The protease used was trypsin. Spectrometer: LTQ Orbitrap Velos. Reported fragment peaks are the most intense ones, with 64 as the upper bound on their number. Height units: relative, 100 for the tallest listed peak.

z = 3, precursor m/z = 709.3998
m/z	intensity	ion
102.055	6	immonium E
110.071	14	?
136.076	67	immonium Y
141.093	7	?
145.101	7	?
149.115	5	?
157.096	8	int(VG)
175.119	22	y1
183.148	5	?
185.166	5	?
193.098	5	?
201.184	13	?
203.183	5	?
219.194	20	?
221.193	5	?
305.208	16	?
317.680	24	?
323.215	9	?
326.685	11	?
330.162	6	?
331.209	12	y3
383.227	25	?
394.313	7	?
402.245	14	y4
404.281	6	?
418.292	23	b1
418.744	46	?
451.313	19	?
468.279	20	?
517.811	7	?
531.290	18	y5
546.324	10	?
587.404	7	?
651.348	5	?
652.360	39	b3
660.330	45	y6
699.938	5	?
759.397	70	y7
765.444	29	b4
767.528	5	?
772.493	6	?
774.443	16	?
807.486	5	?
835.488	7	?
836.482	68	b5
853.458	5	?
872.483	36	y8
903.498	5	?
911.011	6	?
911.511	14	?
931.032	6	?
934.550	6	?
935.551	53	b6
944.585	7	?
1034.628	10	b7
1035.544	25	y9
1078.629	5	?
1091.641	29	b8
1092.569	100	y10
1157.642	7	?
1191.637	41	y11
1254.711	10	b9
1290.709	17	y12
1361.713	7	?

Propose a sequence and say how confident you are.
(+304.21)-ISM(+15.99)LAVVGYLVQ(+0.98)EAGVR
Confidence: 0.99